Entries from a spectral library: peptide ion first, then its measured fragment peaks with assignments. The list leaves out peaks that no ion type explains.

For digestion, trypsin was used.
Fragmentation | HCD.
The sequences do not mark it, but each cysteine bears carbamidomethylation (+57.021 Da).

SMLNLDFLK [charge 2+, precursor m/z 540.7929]
120.081 142 F immonium
129.103 156 y1-H2O+
130.086 103 y1-NH3+
147.113 191 y1+
191.085 999 a2+
200.140 58 int LN-CO
219.080 412 b2+
228.135 215 int LN
233.165 38 int FL-CO
235.108 21 int DF-CO
242.187 25 y2-H2O+
260.196 118 y2+
261.161 23 int FL
263.103 58 int DF
332.166 33 b3+
341.220 31 int LNL
343.162 84 int NLD
359.175 22 int MLN
376.190 86 int LDF
407.265 180 y3+
456.245 87 int LNLD
489.274 30 int LDFL
490.228 104 int NLDF
522.294 142 y4+
635.380 200 y5+
732.399 59 y6-NH3+
749.420 434 y6+
845.477 50 y7-NH3+
862.505 571 y7+
993.537 24 y8+
Match confidence: 99%

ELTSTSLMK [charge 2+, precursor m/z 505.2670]
129.103 344 y1-H2O+
130.086 218 y1-NH3+
147.113 508 y1+
161.092 86 int TS-CO
171.078 77 int TS-H2O
189.087 81 int TS
201.124 73 int SL
215.139 999 a2+
225.124 104 b2-H2O+
243.135 297 b2+
278.154 203 y2+
326.171 121 b3-H2O+
391.239 66 y3+
478.273 136 y4+
579.319 254 y5+
666.350 434 y6+
749.391 58 y7-H2O+
767.401 578 y7+
Match confidence: 99%